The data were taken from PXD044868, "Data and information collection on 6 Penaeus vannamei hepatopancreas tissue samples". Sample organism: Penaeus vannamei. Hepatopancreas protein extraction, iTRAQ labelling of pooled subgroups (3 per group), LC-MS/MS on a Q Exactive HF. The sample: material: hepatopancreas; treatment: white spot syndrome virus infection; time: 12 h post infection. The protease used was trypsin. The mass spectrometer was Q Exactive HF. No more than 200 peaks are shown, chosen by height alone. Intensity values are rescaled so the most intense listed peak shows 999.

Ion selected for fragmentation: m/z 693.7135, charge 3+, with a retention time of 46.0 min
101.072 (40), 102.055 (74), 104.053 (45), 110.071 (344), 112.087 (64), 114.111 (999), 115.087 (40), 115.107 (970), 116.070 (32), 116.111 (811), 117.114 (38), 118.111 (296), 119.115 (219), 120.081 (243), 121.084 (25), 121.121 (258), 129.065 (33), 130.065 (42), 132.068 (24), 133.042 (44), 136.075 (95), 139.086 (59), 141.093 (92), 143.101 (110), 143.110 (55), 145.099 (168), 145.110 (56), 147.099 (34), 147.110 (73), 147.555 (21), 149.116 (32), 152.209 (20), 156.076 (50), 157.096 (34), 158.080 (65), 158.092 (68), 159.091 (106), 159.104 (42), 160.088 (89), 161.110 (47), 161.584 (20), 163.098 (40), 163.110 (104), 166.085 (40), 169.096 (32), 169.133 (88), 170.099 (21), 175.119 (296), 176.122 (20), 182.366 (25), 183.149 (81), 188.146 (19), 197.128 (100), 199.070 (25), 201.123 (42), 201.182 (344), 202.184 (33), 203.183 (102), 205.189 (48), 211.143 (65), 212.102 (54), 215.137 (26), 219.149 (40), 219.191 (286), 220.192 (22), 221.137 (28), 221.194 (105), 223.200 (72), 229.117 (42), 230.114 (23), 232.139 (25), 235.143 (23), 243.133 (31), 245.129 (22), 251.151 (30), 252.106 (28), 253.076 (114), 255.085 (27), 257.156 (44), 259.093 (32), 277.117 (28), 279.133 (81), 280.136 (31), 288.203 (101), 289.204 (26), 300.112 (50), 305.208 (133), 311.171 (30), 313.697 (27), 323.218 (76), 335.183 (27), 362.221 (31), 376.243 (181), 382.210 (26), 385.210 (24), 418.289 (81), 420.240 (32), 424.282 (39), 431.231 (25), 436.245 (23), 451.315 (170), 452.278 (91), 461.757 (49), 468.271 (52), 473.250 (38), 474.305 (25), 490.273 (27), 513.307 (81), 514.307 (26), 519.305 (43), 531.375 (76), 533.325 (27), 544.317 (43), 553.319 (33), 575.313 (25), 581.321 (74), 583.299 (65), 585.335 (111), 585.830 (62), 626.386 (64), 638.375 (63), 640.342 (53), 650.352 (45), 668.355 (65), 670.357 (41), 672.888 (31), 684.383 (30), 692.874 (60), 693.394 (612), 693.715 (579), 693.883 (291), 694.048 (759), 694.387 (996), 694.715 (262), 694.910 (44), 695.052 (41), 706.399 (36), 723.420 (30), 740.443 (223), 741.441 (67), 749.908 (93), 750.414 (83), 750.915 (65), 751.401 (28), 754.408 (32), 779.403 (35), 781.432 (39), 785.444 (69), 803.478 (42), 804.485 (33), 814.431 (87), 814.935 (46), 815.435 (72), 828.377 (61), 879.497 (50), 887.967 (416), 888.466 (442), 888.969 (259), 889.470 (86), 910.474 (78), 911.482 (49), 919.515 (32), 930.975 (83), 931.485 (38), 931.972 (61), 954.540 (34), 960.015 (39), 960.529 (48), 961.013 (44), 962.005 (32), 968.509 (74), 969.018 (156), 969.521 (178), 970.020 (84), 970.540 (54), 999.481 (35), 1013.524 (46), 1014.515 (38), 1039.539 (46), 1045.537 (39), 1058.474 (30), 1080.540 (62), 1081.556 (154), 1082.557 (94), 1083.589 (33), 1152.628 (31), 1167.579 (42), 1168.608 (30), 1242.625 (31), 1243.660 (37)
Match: [iTRAQ8plex]-FESLELC[Carbamidomethyl]RPVLAQGR [confident, 99%]
Chemical formula: C84[13C]7H151N26[15N]O26S
Precursor mass error: -3.0 ppm
Matched intensity: 43%
Residues the ladder does not order: L6-R8, P9-V10, A12-Q13
Peak labels: 114.11: tag reporter, 694.39: prec+++ 2nd isotope, 115.11: tag reporter, 116.11: tag reporter, 694.05: prec+++ isotope, 693.72: prec+++, 175.12: y1, 118.11: tag reporter, 121.12: tag reporter, 740.44: y7, 119.12: tag reporter, 585.34: y10++, 749.91: y13++, 452.28: b1, 814.43: y14++, 750.41: y13++ isotope, 910.47: b5, 581.32: b2, 102.06: imm E, 815.44: y14++ 2nd isotope, 158.09: y1-NH3, 741.44: y7 isotope, 750.92: y13++ 2nd isotope, 668.36: b3, 112.09: imm R-NH3, 879.50: y8-NH3, 911.48: b5 isotope, 1039.54: y9-NH3, 814.94: y14++ isotope, 650.35: b3-H2O, 133.04: imm C(cam), 544.32: y5, 670.36: b8++, 101.07: imm Q, 424.28: a1, 781.43: b4, 117.11: tag reporter, 706.40: y12++, 553.32: a2, 1152.63: y10-NH3, 723.42: y7-NH3, 232.14: y2, 431.23: y4, 176.12: y1 isotope